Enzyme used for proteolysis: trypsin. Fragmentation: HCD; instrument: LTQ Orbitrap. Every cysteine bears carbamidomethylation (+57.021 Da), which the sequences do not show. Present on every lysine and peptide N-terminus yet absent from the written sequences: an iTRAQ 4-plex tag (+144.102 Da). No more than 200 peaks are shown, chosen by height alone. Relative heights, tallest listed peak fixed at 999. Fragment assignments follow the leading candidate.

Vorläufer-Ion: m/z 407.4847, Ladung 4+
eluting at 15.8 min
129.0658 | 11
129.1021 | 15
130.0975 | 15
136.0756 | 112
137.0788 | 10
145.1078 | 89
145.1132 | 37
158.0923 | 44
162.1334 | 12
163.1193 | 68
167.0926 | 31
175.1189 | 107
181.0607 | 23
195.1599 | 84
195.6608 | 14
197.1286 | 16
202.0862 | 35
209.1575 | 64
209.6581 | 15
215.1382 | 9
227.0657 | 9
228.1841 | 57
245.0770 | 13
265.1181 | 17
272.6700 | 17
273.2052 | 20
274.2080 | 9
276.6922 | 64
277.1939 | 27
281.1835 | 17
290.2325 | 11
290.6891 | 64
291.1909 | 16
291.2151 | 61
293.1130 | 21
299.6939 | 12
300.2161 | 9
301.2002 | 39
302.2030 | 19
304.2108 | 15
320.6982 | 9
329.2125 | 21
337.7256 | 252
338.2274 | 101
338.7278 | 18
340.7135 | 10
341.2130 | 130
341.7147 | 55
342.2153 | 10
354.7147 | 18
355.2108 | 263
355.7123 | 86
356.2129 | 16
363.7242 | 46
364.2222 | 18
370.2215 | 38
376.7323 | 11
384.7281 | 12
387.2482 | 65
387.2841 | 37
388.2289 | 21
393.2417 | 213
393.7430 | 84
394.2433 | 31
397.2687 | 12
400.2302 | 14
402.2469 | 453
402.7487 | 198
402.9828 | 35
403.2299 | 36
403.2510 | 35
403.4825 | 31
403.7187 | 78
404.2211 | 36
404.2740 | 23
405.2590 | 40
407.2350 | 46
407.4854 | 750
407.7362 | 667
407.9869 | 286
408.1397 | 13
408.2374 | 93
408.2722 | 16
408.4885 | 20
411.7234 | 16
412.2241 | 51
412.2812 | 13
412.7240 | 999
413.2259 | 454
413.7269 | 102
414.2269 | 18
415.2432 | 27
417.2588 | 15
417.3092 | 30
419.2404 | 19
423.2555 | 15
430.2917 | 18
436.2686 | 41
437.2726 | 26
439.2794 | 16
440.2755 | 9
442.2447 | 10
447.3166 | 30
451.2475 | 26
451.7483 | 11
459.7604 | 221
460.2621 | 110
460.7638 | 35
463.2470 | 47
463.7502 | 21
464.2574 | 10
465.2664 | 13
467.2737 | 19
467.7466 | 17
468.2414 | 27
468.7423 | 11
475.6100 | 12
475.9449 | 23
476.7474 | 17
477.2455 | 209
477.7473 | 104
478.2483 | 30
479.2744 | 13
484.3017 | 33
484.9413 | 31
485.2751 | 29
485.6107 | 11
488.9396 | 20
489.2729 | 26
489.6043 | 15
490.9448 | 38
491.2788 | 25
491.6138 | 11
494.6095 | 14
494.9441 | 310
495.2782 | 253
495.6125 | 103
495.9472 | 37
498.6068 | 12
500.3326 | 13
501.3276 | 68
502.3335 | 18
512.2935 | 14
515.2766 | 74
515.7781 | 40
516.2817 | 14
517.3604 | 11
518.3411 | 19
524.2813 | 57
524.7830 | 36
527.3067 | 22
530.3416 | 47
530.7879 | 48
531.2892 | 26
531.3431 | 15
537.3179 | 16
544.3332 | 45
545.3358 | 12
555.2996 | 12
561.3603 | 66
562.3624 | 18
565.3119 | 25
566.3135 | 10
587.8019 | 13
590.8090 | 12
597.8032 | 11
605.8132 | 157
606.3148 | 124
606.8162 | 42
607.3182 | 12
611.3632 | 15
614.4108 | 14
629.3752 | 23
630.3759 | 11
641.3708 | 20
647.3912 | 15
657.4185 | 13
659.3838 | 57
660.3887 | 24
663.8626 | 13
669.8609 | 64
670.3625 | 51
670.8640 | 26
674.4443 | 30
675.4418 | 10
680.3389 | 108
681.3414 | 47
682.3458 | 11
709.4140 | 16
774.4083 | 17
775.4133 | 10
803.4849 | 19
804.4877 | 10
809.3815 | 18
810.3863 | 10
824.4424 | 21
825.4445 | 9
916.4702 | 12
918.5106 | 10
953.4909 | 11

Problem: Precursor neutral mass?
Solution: 1625.910 Da [(m/z − 1.00728) × 4].

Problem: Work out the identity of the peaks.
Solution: 136.0756 is immonium Y | 137.0788 is immonium Y M+1 | 145.1078 is tag ion | 158.0923 is y1-NH3 | 175.1189 is y1 | 209.1575 is b1²⁺ | 209.6581 is b1²⁺ M+1 | 227.0657 is internal ED-H2O | 245.0770 is internal ED | 265.1181 is internal YE-CO | 272.6700 is y3-NH3²⁺ | 281.1835 is y3²⁺ | 290.6891 is b2²⁺ | 291.1909 is b2²⁺ M+1 | 293.1130 is internal YE | 329.2125 is y4-NH3²⁺ | 337.7256 is y4²⁺ | 338.2274 is y4²⁺ M+1 | 338.7278 is y4²⁺ M+2 | 355.2108 is b3²⁺ | 355.7123 is b3²⁺ M+1 | 356.2129 is b3²⁺ M+2 | 387.2482 is internal NK | 393.2417 is y5-H2O²⁺ | 393.7430 is y5-H2O²⁺ M+1 | 394.2433 is y5-H2O²⁺ M+2 | 402.2469 is y5²⁺ | 402.7487 is y5²⁺ M+1 | 402.9828 is precursor-H2O⁴⁺ | 403.2299 is precursor-NH3⁴⁺ | 403.2510 is y5²⁺ M+2 | 403.4825 is precursor-NH3⁴⁺ M+1 | 403.7187 is b4-H2O²⁺ | 404.2211 is b4-H2O²⁺ M+1 | 407.4854 is precursor⁴⁺ | 407.7362 is precursor⁴⁺ M+1 | 407.9869 is precursor⁴⁺ M+2 | 408.1397 is internal YED | 408.2374 is precursor⁴⁺ M+3 | 412.7240 is b4²⁺ | 413.2259 is b4²⁺ M+1 | 413.7269 is b4²⁺ M+2 | 414.2269 is b4²⁺ M+3 | 417.3092 is b1 | 430.2917 is y2-NH3 | 447.3166 is y2 | 451.2475 is y6-NH3²⁺ | 451.7483 is y6-NH3²⁺ M+1 | 459.7604 is y6²⁺ | 460.2621 is y6²⁺ M+1 | 460.7638 is y6²⁺ M+2 | 468.2414 is b5-H2O²⁺ | 468.7423 is b5-H2O²⁺ M+1 | 477.2455 is b5²⁺ | 477.7473 is b5²⁺ M+1 | 478.2483 is b5²⁺ M+2 | 484.9413 is b8³⁺ | 485.2751 is b8³⁺ M+1 | 485.6107 is b8³⁺ M+2 | 500.3326 is internal INK | 515.2766 is y7-H2O²⁺ | 515.7781 is y7-H2O²⁺ M+1 | 516.2817 is y7-H2O²⁺ M+2 | 524.2813 is y7²⁺ | 524.7830 is y7²⁺ M+1 | 544.3332 is y3-NH3 | 545.3358 is y3-NH3 M+1 | 561.3603 is y3 | 562.3624 is y3 M+1 | 590.8090 is b7²⁺ | 605.8132 is y8²⁺ | 606.3148 is y8²⁺ M+1 | 606.8162 is y8²⁺ M+2 | 607.3182 is y8²⁺ M+3 | 629.3752 is internal EINK | 630.3759 is internal EINK M+1 | 657.4185 is y4-NH3 | 674.4443 is y4 | 675.4418 is y4 M+1 | 709.4140 is b3 | 803.4849 is y5 | 804.4877 is y5 M+1 | 824.4424 is b4 | 825.4445 is b4 M+1 | 918.5106 is y6 | 953.4909 is b5

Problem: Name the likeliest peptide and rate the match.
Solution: KYEDEINKR (confidence 99%)

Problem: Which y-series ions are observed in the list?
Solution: y1, y2, y3, y4, y5, y6, y7 and y8.

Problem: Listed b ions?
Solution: b1, b2, b3, b4, b5, b7 and b8.

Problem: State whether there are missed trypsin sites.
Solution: Total missed: 2 (after K1 and K8).

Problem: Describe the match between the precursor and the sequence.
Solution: m/z calculated: 407.4848. Resulting error: -0.3 ppm.